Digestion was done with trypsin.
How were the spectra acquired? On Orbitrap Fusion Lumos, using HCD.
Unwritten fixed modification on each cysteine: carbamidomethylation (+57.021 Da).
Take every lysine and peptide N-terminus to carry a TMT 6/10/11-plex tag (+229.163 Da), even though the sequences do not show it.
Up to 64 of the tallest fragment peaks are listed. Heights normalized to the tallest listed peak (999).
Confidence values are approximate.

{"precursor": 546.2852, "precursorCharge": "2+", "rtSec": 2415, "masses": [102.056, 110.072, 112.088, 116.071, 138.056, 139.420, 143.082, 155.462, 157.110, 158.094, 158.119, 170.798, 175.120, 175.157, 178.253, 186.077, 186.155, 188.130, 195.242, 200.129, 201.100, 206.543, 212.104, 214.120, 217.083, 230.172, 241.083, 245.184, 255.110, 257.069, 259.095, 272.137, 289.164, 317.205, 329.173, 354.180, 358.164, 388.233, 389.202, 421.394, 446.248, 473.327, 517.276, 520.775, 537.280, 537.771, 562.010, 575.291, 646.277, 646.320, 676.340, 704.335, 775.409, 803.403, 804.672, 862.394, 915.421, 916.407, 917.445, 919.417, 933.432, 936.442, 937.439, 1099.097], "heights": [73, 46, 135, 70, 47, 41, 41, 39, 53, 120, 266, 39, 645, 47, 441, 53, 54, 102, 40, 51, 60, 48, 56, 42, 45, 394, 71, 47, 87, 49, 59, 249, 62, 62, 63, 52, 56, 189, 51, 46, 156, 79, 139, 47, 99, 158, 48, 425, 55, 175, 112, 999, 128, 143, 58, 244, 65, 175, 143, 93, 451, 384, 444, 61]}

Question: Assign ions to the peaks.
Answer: 175.12 (y1 +R), 289.16 (y2 +N), 388.23 (y3 +V), 517.28 (y4 +E), 646.32 (y5 +E), 317.21 (b1 +S), 446.25 (b2 +E), 575.29 (b3 +E), 704.34 (b4 +E), 803.40 (b5 +V), 917.45 (b6 +N), 157.11 (y1-H2O), 158.09 (y1-NH3), 272.14 (y2-NH3), 676.34 (a4), 775.41 (a5), 537.28 (precursor-H2O 2+), 537.77 (precursor-NH3 2+), 214.12 (int. VN), 241.08 (int. EE-H2O), 259.10 (int. EE), 358.16 (int. EEV), 102.06 (immonium E), 112.09 (immonium R-NH3), 230.17 (intact tag)

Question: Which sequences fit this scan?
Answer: SEEEVNR
Assignment confidence: confident

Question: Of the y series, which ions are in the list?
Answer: y1, y2, y3, y4 and y5.

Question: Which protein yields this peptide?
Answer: Small ribosomal subunit protein uS13 (rpsM, B8G1Z1), residues 49 to 55.

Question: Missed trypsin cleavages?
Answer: No.

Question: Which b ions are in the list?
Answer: b1, b2, b3, b4, b5 and b6.